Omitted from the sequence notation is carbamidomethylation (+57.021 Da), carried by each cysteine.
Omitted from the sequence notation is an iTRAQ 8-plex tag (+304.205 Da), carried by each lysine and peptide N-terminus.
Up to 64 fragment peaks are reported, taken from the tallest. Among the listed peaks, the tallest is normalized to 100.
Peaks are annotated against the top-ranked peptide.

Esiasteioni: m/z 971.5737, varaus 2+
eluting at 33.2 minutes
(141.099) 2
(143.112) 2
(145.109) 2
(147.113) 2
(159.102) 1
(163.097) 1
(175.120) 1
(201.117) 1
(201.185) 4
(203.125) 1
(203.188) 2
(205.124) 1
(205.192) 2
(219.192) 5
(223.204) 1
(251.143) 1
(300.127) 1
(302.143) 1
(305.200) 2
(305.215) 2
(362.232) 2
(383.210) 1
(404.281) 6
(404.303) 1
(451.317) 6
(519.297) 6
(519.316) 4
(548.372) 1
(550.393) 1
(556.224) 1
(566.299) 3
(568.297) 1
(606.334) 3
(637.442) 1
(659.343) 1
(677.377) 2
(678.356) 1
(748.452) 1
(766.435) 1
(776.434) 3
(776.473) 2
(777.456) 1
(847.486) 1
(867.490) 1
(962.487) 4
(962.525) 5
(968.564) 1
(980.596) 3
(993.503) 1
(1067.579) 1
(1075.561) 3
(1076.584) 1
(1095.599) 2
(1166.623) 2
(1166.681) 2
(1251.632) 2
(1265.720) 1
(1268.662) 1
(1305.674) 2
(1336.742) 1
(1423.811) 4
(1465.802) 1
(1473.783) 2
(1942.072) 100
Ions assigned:
mz,ion
451.317,y1
550.393,y2
980.596,y6
1095.599,y7
1265.720,y9
1336.742,y10
1423.811,y11
404.281,b1
519.316,b2
606.334,b3
677.377,b4
776.434,b5
847.486,b6
962.525,b7
1305.674,b10
748.452,y4-H2O
1473.783,b12-H2O
305.215,cleaved tag
Putative peptide: VDSAVADLTESVK (confidence 0.99)
PTMs: only the fixed ones
Chemical formula: C70[13C]14H144N20[15N]2O29
Monoisotopic mass: 1941.0880 Da
Mass error: +23.1 ppm
Share of listed intensity explained: 21%
Bonds covered: 10 of 12
Precursor neutral mass: 1941.133 Da
Order not fixed by the main ion series: L8-E10

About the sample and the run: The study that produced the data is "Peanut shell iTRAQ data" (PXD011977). The material is from Arachis hypogaea. Experimental condition: run type: fraction series; material: shell; extract: high-pH reversed-phase peptide fraction; itraq channels: mixed treatment conditions. Protease for the digest: trypsin. The experiment used TripleTOF 5600 as its mass spectrometer.